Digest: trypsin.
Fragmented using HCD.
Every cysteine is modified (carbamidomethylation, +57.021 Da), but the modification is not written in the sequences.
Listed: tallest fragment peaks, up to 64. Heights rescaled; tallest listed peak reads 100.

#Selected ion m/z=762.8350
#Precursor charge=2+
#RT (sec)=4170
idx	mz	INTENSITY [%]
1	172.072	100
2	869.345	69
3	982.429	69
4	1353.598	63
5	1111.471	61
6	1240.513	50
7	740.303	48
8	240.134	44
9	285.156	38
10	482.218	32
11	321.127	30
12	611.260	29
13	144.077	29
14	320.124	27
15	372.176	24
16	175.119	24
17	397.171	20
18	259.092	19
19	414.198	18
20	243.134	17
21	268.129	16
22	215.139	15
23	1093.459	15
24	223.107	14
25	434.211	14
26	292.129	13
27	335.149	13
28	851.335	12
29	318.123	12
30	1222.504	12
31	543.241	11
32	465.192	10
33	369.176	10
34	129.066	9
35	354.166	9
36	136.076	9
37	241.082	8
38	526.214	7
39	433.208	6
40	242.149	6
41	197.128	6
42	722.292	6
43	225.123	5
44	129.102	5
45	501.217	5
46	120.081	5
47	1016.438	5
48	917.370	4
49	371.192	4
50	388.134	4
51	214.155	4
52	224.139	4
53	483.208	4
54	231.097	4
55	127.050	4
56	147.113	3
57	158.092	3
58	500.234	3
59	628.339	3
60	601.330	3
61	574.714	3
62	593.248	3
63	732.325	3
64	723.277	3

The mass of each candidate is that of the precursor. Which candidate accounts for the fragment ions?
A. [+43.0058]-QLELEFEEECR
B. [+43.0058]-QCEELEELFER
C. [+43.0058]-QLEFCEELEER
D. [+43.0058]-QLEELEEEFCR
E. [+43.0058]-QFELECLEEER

D, i.e. [+43.0058]-QLEELEEEFCR.

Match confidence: 0.99
Labelled peaks: 120.081 [F immonium], 144.077 [a1], 158.092 [y1-NH3], 172.072 [b1], 175.119 [y1], 215.139 [LE-CO internal], 225.123 [LE-H2O internal], 231.097 [EE-CO internal], 241.082 [EE-H2O internal], 243.134 [LE internal], 259.092 [EE internal], 268.129 [b2-NH3], 285.156 [b2], 318.123 [y2-NH3], 335.149 [y2], 354.166 [LEE-H2O internal], 372.176 [LEE internal], 388.134 [EEE internal], 397.171 [b3-NH3], 414.198 [b3], 465.192 [y3-NH3], 482.218 [y3], 483.208 [y7-NH3^2], 501.217 [EELE internal], 526.214 [b4-NH3], 543.241 [b4], 593.248 [y4-H2O], 611.260 [y4], 722.292 [y5-H2O], 723.277 [y5-NH3], 740.303 [y5], 851.335 [y6-H2O], 869.345 [y6], 982.429 [y7], 1093.459 [y8-H2O], 1111.471 [y8], 1222.504 [y9-H2O], 1240.513 [y9], 1353.598 [y10]